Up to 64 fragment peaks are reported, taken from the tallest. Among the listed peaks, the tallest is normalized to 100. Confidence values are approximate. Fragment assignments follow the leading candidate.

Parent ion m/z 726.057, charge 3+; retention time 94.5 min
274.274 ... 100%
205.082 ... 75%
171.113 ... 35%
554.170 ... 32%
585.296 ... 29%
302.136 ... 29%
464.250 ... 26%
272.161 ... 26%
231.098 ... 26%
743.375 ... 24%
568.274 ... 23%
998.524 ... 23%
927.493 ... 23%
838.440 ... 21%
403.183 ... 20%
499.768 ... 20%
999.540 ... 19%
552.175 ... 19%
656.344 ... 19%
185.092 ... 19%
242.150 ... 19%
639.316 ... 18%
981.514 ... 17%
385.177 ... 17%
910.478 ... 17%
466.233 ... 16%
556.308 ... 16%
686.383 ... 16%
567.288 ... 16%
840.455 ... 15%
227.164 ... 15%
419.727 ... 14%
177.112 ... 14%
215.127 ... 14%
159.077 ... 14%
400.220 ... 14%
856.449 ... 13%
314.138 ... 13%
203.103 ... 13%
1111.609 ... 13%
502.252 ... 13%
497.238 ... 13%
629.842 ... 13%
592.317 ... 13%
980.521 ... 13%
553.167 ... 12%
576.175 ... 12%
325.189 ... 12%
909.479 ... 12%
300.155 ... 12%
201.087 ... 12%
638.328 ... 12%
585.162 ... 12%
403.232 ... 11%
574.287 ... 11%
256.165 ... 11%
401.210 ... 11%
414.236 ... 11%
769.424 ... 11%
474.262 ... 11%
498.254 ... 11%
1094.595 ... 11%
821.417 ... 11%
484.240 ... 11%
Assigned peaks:
y2 +AD 205.082
y5 +AVV 474.262
b2 +SA 159.077
b3 +L 272.161
b4 +Q 400.220
b6 +NA 585.296
b7 +A 656.344
b8 +S 743.375
b9 +I 856.449
b10 +A 927.493
b11 +A 998.524
b12 +L 1111.609
b5-NH3 497.238
b6-H2O 567.288
b6-NH3 568.274
b7-H2O 638.328
b7-NH3 639.316
b9-H2O 838.440
b10-H2O 909.479
b10-NH3 910.478
b11-H2O 980.521
b11-NH3 981.514
b12-NH3 1094.595
int(IAA) 256.165
int(EAV) 300.155
int(TEA) 302.136
int(TTEA) 403.183
int(AALF) 403.232
Potential peptides:
#1 SALQNAASIAALFLTTEAVVAD, 99%
Calculated monoisotopic mass: 2175.1423 Da | Share of listed intensity explained: 45% | Bond coverage: 12 of 21 | Protein: Chaperonin GroEL 2 (groEL2, A0QQU5) | Protein positions: 499-520 | Taxon: Mycolicibacterium smegmatis | Termini: one end was not made by the enzyme

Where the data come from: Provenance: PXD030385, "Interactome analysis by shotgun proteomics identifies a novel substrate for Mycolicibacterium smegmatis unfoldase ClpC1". Material from Mycolicibacterium smegmatis MC2 155 was analysed. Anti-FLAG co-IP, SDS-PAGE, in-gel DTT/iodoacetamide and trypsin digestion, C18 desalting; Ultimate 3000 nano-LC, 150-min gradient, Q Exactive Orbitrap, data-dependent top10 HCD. Experimental condition: strain: MC2155; treatment: anti-FLAG co-immunoprecipitation. The digestion used trypsin. Mass spectrometer used: Q Exactive.